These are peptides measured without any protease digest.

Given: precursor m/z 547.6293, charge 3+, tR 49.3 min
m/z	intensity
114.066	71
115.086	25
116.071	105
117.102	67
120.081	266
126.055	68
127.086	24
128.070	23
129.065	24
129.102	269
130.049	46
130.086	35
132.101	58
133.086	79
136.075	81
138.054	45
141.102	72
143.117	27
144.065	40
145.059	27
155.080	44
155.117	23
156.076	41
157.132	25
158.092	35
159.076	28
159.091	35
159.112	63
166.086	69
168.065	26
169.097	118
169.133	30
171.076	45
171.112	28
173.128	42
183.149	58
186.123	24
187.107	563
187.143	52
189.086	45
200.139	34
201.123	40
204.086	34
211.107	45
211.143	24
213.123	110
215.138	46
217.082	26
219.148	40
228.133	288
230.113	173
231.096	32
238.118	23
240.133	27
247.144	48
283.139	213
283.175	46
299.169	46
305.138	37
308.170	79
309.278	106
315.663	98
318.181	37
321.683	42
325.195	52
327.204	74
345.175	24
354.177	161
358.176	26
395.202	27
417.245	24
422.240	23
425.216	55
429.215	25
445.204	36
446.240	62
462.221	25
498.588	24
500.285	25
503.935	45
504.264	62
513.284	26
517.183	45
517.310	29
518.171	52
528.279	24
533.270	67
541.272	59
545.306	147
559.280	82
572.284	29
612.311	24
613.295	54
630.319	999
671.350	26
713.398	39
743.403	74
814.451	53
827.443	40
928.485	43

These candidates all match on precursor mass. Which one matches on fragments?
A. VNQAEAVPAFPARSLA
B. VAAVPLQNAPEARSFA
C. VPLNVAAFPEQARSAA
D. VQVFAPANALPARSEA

Option: D; peptide: VQVFAPANALPARSEA. For the b and y ions, the match counts are 2 for A, 1 for B, 0 for C and 11 for D.

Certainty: confident, 99%
Fragment annotation: 120.081 -> imm F, 200.139 -> a2, 211.107 -> b2-NH3, 228.133 -> b2, 240.133 -> int APA, 283.139 -> int PAN, 299.169 -> int NAL, 315.663 -> y6^2, 318.181 -> int VFA, 325.195 -> int PAR, 327.204 -> b3, 354.177 -> int APAN, 445.204 -> y4-NH3, 446.240 -> int QVFA, 517.310 -> a5, 528.279 -> b5-NH3, 533.270 -> y5, 541.272 -> int PARSE, 545.306 -> b5, 612.311 -> y6-H2O, 613.295 -> y6-NH3, 630.319 -> y6, 713.398 -> b7, 743.403 -> y7, 814.451 -> y8, 827.443 -> b8, 928.485 -> y9